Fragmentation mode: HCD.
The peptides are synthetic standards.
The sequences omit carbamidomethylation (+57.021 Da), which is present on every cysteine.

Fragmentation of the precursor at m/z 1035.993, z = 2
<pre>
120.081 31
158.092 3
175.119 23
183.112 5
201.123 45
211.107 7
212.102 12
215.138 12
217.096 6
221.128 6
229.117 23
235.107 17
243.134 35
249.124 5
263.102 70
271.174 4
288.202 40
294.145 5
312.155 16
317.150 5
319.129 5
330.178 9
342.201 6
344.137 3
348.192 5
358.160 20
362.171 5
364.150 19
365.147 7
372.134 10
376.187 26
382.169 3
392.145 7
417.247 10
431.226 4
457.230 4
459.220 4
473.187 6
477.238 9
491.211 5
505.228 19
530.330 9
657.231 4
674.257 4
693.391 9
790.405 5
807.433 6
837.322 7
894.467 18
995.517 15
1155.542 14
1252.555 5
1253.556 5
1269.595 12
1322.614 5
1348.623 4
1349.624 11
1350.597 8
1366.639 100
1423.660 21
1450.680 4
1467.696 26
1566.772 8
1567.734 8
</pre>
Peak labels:
ion	m/z
y1 +R	175.12
y2 +L	288.20
y3 +E	417.25
y4 +L	530.33
y5 +Y	693.39
y6 +N	807.43
y7 +S	894.47
y8 +T	995.52
y9 +C	1155.54
y10 +N	1269.60
y11 +P	1366.64
y12 +T	1467.70
y13 +V	1566.77
b2 +FD	263.10
b3 +I	376.19
b4 +E	505.23
y1-NH3	158.09
y2-NH3	271.17
y6-NH3	790.41
y10-NH3	1252.56
y11-H2O	1348.62
y11-NH3	1349.62
a2	235.11
a3	348.19
a4	477.24
internal-VT-H2O	183.11
internal-VT	201.12
internal-PN	212.10
internal-IE-CO	215.14
internal-DI	229.12
internal-IE	243.13
internal-IEV	342.20
internal-DIE	358.16
internal-SNY	365.15
internal-PNC	372.13
internal-DIEV	457.23
internal-PNCTSN	674.26
F immonium	120.08
y10-NH3 13C	1253.56
Shortlist:
1. FDIEVTPNCTSNYLELR (prob. 99%)
Modifications: only the fixed ones
Chemical formula: C90H139N23O31S
Intensity explained: 79%
Bonds covered: 15 of 16
Precursor neutral mass: 2069.971 Da